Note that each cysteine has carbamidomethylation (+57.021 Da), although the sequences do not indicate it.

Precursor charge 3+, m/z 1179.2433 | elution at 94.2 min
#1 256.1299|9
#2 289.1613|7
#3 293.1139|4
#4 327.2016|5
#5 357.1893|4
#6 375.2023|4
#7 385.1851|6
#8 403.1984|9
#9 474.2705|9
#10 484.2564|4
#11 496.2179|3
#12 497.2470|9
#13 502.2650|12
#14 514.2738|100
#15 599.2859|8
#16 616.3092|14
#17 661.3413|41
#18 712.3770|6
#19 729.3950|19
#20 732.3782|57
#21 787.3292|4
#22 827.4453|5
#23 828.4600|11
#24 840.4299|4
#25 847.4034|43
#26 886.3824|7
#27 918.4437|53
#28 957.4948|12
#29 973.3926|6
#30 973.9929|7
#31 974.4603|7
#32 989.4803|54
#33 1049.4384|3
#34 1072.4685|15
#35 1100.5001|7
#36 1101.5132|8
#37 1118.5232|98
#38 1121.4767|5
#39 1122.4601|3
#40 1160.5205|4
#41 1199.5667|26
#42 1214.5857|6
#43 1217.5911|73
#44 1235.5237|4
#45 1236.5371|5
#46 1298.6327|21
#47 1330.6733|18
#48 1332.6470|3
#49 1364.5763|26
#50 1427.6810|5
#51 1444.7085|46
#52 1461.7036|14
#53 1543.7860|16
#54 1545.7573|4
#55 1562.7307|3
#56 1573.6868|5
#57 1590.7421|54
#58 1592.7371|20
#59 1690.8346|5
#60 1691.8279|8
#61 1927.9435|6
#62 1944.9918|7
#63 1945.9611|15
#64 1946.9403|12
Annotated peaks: 289.1613 = y_3 +GGR | 514.2738 = y_5 +PQ | 661.3413 = y_6 +F | 732.3782 = y_7 +A | 847.4034 = y_8 +D | 918.4437 = y_9 +A | 989.4803 = y_10 +A | 1118.5232 = y_11 +E | 1217.5911 = y_12 +V | 1330.6733 = y_13 +L | 1444.7085 = y_14 +N | 1543.7860 = y_15 +V | 1945.9611 = y_19 | 827.4453 = b_8 | 1199.5667 = b_12 | 1298.6327 = b_13 +V | 1461.7036 = b_14 +Y | 1590.7421 = b_15 +E | 497.2470 = y_5-NH3 | 1427.6810 = y_14-NH3 | 256.1299 = PGT internal | 293.1139 = YE internal | 327.2016 = VNL internal | 357.1893 = IWG internal | 403.1984 = PGTF internal | 474.2705 = FVNL internal | 502.2650 = PGTFV internal | 616.3092 = PGTFVN internal
Candidate: LIWGGKGDEGGEVYEPGTFVNLVEAADAFPQGGR
Reliability: near certain
Chemical formula: C159H235N41O51
Monoisotopic mass: 3534.7056 Da
Precursor error: +0.7 ppm
Intensity explained: 76%
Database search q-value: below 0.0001
Protein: adenosine deaminase (SMACR_07514, A0A8S9A2S0)
Location: 191-224
Protein's organism: Sordaria macrospora
Precursor neutral mass: 3534.708 Da
Order not fixed by the main ion series: L1-D8, E9-E12, P16-F19, P30-Q31, G32-R34

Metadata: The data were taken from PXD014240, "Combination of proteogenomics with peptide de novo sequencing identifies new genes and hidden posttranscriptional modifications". Source species: Sordaria macrospora. Conditions of this sample: strain: R19027 (wild type); genotype: wild type; genome: PRJNA391581; material: mycelium; time: 7 days; medium: BMM liquid medium; method: trypsin digestion, pH 8. Proteins were digested with trypsin.